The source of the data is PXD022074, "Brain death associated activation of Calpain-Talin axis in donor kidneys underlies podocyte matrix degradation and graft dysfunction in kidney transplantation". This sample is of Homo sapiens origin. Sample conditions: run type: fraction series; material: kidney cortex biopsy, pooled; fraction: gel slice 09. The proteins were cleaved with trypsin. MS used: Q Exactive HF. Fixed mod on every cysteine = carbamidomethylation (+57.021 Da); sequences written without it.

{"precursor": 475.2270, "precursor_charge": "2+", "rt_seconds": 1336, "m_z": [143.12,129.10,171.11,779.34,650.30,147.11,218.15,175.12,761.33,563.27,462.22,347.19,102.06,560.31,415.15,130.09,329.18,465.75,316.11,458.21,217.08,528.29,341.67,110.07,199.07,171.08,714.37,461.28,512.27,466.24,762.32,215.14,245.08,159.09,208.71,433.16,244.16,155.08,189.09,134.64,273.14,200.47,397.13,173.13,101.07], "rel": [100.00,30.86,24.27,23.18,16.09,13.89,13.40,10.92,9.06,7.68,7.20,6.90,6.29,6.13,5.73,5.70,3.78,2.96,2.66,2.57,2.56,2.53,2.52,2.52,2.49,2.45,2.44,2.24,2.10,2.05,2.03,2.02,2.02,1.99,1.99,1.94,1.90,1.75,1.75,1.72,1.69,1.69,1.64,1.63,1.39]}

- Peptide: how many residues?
  9 amino acid residues.

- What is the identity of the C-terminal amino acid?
  The residue is lysine (K).

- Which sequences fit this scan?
    GIESTDEAK: secure, 99%

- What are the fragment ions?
  143.12 (a2), 129.10 (y1-H2O), 171.11 (b2), 779.34 (y7), 650.30 (y6), 147.11 (y1), 218.15 (y2), 761.33 (y7-H2O), 563.27 (y5), 462.22 (y4), 347.19 (y3), 102.06 (Imm-E), 130.09 (y1-NH3), 329.18 (y3-H2O), 316.11 (internal-DEA), 217.08 (internal-ES), 199.07 (internal-ES-H2O), 171.08 (internal-ST-H2O), 762.32 (y7-NH3), 245.08 (internal-DE), 433.16 (internal-ESTD), 189.09 (internal-ST), 273.14 (y5-H2O++)

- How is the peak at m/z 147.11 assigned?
  You are looking at y1 at m/z 147.11, which corresponds to the last residue (K), charge 1+.

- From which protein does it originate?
  Conserved oligomeric Golgi complex subunit 4 (COG4, Q9H9E3), residues 533 to 541.

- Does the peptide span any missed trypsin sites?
  Zero missed sites.

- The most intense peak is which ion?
  It is a2 at m/z 143.12: the first 2 residues (GI), charge 1+, minus CO.